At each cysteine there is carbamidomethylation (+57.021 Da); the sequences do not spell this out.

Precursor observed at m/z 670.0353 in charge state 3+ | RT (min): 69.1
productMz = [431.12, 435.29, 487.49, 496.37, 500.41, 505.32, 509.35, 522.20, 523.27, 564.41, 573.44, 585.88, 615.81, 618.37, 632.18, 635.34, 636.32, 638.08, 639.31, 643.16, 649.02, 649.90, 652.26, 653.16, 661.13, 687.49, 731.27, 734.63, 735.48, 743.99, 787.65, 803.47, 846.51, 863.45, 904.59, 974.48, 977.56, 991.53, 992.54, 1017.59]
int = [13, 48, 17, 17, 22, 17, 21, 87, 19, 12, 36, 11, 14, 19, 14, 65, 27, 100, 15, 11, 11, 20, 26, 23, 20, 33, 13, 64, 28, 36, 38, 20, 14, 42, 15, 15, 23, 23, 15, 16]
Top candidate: QRLYLETLQEVLSNSSK
Assignment confidence: firm, 99%
Modifications: none; Chemical formula: C87H146N24O30; Intensity explained: 67%; Precursor neutral mass: 2007.084 Da; Residues whose order the peaks leave open: Q1-E6, N14-K17
Assignments: y_4+ (435.29); y_9++ (496.37); b_8-H2O++ (500.41); b_8++ (509.35); y_5+ (522.20); y_5+ isotope (523.27); b_9-H2O++ (564.41); b_9++ (573.44); y_6-NH3+ (618.37); y_6+ (635.34); y_6+ isotope (636.32); b_10++ (638.08); b_11++ (687.49); b_12++ (743.99); b_13++ (787.65); b_6+ (803.47); y_8+ (863.45); b_7+ (904.59); y_9-NH3+ (974.48); y_9+ (991.53); y_9+ isotope (992.54); b_8+ (1017.59)

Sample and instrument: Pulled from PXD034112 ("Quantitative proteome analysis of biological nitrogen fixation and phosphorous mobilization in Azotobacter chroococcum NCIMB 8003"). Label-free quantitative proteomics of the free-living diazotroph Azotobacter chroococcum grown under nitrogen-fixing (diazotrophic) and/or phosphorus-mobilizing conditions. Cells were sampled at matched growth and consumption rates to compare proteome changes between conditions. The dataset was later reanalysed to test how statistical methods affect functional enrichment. Recorded for this sample: organism: Azotobacter chroococcum; strain: NCIMB 8003; material: cells. The digest was prepared with trypsin. Run on Orbitrap Fusion, fragmented with CID. Fragment m/z values are accurate only to about 0.5.